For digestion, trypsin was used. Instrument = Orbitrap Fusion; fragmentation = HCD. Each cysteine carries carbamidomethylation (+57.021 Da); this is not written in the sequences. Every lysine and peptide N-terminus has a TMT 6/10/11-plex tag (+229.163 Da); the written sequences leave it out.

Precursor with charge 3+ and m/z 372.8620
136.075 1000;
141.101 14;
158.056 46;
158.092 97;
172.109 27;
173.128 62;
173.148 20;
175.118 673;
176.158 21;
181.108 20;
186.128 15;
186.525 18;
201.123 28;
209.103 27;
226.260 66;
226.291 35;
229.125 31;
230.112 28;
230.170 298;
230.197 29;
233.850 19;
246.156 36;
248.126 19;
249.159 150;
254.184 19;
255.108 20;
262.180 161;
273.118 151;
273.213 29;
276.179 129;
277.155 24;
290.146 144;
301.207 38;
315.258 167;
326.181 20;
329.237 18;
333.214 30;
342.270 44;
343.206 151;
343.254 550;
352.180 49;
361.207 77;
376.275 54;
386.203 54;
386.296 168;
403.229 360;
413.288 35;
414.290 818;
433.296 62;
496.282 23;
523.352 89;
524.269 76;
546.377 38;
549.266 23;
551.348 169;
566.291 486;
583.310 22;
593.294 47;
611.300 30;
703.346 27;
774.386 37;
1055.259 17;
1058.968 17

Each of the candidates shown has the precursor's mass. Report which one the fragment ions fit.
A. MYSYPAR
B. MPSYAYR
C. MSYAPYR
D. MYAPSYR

Candidate A. Matches among the b and y ions: 8 for A, 2 for B, 3 for C and 4 for D.

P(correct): 0.95
Matched peaks: 136.075 = imm. Y, 175.118 = y1, 230.170 = whole tag, 343.206 = y3, 158.092 = y1-NH3, 361.207 = b1, 524.269 = b2, 593.294 = y5, 246.156 = y2, 229.125 = y2-NH3, 611.300 = b3, 333.214 = a1, 172.109 = y3²⁺, 496.282 = a2, 583.310 = a3, 326.181 = y3-NH3